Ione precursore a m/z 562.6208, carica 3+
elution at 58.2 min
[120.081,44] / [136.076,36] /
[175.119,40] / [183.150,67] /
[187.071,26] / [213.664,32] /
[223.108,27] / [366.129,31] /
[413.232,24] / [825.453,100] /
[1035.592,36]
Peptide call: DASYDVPLPAAGEPKR
Chance of being right: 0.90
Mods: none
Elemental formula: C74H116N20O25
Monoisotopic mass: 1684.8420 Da
Explained intensity: 63%
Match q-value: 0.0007
Observed mass: 1684.841 Da
Labelled peaks:
mz,ion
136.08,Y immonium
175.12,y1
187.07,b2
366.13,int(SYD)
413.23,y8(2+)
825.45,y8
1035.59,y10

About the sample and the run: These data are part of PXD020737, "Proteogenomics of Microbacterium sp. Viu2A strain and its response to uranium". Derived from Microbacterium sp. Sample conditions: strain: Viu2A. Peptides were produced with trypsin as the protease. The peptides were measured on Q Exactive HF.